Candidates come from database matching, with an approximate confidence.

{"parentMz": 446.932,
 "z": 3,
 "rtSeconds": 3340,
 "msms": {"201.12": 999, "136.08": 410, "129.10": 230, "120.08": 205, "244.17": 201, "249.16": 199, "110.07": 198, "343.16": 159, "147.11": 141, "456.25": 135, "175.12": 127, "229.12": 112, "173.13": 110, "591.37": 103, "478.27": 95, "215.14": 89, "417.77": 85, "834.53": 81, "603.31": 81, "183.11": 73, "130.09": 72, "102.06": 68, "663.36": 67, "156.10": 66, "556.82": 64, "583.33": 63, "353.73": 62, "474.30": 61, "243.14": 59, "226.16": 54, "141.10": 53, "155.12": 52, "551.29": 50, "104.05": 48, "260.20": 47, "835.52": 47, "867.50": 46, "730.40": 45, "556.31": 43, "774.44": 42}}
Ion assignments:
- 110.07: Imm-H
- 129.10: y1-H2O
- 130.09: y1-NH3
- 136.08: Imm-Y
- 147.11: y1
- 201.12: a2
- 226.16: y2-H2O
- 229.12: b2
- 244.17: y2
- 353.73: y6++
- 417.77: y8++
- 474.30: y9++
- 834.53: y8
Peptide: DIYLGAHVLLPK
Assignment confidence: 0.99
Modified residues: none
Elemental formula: C64H103N15O16
Monoisotopic mass: 1337.7707 Da
Matched intensity: 55%
Backbone bonds with an ion: 6 of 11
Protein: Esterase (SAMN05192545_2616, A0ABY0UQD6)
Position in protein: 199-210
Order not fixed by the main ion series: D1-I2, G5-A6, H7-L10

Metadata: Taxonomy: Maribacter sp. MAR_2009_72. Conditions of this sample: strain: MAR_2009_72 (DSM 29384); material: cells; medium: HaHa_100V with 0.3 g/L casamino acids; treatment: galactose; dose: 2 g/L; time: harvest at OD600 0.25. Digest: trypsin. The peptide ions were fragmented by HCD; the mass spectrometer was Q Exactive HF.